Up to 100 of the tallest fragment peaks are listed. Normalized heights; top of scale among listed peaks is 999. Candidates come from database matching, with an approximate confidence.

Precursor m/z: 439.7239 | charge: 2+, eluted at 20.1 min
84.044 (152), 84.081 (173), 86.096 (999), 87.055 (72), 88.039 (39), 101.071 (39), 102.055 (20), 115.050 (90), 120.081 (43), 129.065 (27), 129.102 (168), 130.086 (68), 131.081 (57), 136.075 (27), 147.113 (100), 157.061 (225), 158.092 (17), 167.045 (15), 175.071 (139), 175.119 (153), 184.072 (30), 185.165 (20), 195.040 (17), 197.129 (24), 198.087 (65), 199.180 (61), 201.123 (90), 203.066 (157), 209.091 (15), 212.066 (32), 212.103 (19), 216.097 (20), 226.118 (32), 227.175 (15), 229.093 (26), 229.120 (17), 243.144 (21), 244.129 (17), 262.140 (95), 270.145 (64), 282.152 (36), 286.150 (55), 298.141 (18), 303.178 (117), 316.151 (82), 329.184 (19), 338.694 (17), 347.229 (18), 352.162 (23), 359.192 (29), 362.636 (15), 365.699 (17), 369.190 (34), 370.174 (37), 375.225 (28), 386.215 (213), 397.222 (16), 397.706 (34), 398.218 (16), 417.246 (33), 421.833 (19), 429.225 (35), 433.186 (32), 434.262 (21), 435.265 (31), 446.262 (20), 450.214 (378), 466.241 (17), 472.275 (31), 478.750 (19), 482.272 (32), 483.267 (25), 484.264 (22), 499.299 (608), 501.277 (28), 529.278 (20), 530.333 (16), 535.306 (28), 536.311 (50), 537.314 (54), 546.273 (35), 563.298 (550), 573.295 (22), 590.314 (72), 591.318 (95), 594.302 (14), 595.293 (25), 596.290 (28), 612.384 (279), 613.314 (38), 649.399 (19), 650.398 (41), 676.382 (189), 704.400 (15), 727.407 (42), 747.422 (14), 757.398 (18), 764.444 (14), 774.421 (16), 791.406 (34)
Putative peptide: SDILM(ox)QR (confidence 99%)
Modifications: oxidation on M5
Chemical formula: C35H63N11O13S
Cleavages seen: 6 of 6
Source protein: Protein PLASTID TRANSCRIPTIONALLY ACTIVE 14 (KIW84_014193, A0A9D5BM73)
Taxon: Pisum sativum
Observed mass: 877.433 Da
Fragment matches:
immonium Q-NH3: 84.044
immonium L/I: 86.096
immonium D: 88.039
immonium Q: 101.071
y1-NH3: 158.092
a2: 175.071
y1: 175.119
int(IL-CO): 199.180
int(DI-CO): 201.123
b2: 203.066
int(IL): 227.175
int(DI): 229.120
y4²⁺: 282.152
y2-NH3: 286.150
b3-H2O: 298.141
y2: 303.178
b3: 316.151
y5²⁺: 338.694
y3-CH4SO: 386.215
y3-NH3: 433.186
y3: 450.214
y4-CH4SO: 499.299
y4-NH3: 546.273
y4: 563.298
y5-CH4SO: 612.384
y5: 676.382
y6-CH4SO: 727.407
y6: 791.406
Probable second peptide in the scan: KNPGSQIGSAIDK, 3+, precursor 438.91. Ions: y1 147.113, b2 243.144, y2 262.140, y3 375.225, b4 397.222, y4 446.262, y6 590.314

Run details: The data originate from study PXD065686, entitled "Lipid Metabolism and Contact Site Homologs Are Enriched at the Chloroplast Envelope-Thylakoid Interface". The sample was prepared from Lathyrus oleraceus. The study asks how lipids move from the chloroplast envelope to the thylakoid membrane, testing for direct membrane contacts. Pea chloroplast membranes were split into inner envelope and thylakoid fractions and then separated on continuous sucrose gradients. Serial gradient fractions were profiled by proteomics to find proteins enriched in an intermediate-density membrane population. Sample conditions: material: chloroplast membrane fraction; extract: sucrose gradient membrane fraction, in-gel tryptic digest. Cleaved with trypsin. Spectrometer: Orbitrap Eclipse.